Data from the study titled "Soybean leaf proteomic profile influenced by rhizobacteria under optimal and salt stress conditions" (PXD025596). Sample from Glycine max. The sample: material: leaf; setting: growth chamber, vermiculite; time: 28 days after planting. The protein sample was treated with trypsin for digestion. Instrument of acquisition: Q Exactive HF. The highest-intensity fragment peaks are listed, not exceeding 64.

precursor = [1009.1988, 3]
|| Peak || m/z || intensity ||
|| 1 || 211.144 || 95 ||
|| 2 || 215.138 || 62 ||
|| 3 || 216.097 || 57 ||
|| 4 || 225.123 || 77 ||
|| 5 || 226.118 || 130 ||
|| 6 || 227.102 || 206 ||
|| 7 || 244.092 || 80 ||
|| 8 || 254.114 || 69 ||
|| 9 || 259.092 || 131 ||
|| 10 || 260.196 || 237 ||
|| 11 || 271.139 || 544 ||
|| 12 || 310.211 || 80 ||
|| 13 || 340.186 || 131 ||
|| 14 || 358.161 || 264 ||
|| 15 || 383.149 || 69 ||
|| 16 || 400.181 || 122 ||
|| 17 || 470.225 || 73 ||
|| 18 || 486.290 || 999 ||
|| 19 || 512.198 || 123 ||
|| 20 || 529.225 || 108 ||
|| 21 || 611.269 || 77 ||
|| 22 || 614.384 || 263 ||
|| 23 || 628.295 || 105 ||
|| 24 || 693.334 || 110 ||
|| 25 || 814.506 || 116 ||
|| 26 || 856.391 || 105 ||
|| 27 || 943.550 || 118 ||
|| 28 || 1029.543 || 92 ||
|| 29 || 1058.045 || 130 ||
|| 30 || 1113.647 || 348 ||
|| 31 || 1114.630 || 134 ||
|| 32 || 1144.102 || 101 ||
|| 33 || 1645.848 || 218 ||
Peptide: NGVEEVLGLGPLSDFEQQGLESLKPELK (90%)
Molecular formula: C134H217N33O46 | Precursor mass error: +3.0 ppm | Matched intensity: 82% | Backbone bonds with an ion: 13 of 27 | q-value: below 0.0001
Ion assignments: int(PL) 211.144, int(PE) 227.102, b3-NH3 254.114, int(EE) 259.092, y2 260.196, b3 271.139, int(PEL) 340.186, int(VEE) 358.161, b4-NH3 383.149, b4 400.181, y4 486.290, b5-NH3 512.198, b5 529.225, b6-NH3 611.269, y5 614.384, b6 628.295, y7 814.506, y8 943.550, y18++ 1029.543, y19++ 1058.045, y10 1113.647, y14 1645.848